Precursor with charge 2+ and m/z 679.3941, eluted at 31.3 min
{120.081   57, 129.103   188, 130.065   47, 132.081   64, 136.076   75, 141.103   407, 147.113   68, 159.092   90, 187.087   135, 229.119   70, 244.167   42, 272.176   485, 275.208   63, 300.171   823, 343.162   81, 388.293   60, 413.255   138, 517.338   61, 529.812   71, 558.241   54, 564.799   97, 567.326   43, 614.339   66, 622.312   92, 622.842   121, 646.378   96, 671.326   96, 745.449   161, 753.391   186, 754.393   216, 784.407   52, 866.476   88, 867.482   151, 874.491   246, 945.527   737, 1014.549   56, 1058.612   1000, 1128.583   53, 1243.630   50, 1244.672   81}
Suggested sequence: LWLAEVEELKK 0.99
Modified residues: none
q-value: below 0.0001
Taxon: Methanococcus maripaludis
Observed mass: 1356.774 Da
Labelled peaks: y1+ 147.113, y2+ 275.208, y3+ 388.293, y4+ 517.338, y5+ 646.378, y6+ 745.449, y7+ 874.491, y8+ 945.527, y9+ 1058.612, y9++ 529.812, b2+ 300.171, b3+ 413.255, y1-H2O+ 129.103, y10-NH3++ 614.339, a2+ 272.176, EV internal 229.119, W immonium 159.092

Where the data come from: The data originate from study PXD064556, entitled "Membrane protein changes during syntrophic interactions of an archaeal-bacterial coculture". Species in the dataset: Nitratidesulfovibrio vulgaris str. Hildenborough and Methanococcus maripaludis S2. The sample: treatment: monoculture; material: whole cells; medium: CCMA medium, anaerobic, 37 °C; time: stationary phase. Proteolytic enzyme: trypsin. MS/MS on Orbitrap Exploris 480, fragmentation by HCD.